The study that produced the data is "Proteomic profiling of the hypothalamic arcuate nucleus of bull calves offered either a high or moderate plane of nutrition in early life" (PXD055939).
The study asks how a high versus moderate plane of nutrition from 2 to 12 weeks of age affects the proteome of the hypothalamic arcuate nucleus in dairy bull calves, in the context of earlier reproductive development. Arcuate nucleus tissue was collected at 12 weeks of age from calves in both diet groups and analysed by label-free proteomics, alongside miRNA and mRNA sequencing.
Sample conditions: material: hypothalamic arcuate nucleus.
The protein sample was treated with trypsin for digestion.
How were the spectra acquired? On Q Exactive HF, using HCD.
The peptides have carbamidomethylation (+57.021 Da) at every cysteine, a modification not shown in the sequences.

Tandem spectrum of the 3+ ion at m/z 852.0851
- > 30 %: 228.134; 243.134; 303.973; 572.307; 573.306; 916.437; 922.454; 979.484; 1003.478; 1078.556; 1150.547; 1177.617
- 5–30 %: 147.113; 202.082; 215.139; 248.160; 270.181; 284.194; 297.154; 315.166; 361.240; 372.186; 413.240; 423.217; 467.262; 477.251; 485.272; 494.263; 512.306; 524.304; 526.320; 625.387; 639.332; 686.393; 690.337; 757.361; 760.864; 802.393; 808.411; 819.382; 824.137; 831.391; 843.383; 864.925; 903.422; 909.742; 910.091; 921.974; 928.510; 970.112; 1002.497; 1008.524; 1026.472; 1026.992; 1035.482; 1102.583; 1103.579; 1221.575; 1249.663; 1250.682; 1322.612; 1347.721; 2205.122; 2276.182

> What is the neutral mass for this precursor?
By the relation M = (m/z − 1.00728) × 3, M is 2553.233 Da.

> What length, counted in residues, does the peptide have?
The peptide has 23 residues.

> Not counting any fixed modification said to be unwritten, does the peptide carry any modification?
No modifications to list.

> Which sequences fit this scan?
INSVAPGTIYSETAFSNYDYLTK
Estimated confidence: 0.99
Alternative assignments: none in contention

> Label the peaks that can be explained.
- 147.113: y1
- 228.134: b2
- 248.160: y2
- 297.154: b3-H2O
- 315.166: b3
- 361.240: y3
- 372.186: NSVA internal
- 467.262: b5-H2O
- 485.272: b5
- 524.304: y4
- 639.332: y5
- 760.864: y13-H2O++
- 802.393: y6
- 916.437: y7
- 1003.478: y8
- 1026.472: y18-H2O++
- 1026.992: y18-NH3++
- 1035.482: y18++
- 1103.579: b11
- 1150.547: y9
- 1221.575: y10
- 1322.612: y11

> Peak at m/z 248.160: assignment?
The identity of the m/z 248.160 peak is y2: the last 2 residues (TK), charge 1+.

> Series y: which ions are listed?
y1, y2, y3, y4, y5, y6, y7, y8, y9, y10, y11 and y18.